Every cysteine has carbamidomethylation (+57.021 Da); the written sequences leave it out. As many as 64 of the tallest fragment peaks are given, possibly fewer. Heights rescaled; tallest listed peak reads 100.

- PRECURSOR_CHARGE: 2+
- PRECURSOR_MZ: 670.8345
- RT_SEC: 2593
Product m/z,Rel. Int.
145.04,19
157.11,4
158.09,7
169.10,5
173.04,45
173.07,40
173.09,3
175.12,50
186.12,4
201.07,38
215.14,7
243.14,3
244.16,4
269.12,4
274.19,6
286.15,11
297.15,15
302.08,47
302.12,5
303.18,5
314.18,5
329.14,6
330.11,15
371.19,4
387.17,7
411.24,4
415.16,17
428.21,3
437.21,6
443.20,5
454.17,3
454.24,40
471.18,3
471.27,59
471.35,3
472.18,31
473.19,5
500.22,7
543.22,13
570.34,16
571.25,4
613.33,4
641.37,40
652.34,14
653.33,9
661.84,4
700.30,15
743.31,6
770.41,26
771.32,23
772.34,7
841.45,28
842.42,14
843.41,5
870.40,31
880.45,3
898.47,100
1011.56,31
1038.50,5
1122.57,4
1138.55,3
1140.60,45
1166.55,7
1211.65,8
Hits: unassigned

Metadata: Sample species: Cupriavidus metallidurans CH34. Experimental condition: medium: Tris-buffered mineral salt medium with sodium gluconate. Proteins were subjected to digestion with trypsin. Fragmentation by HCD; spectra measured on Orbitrap Exploris 480.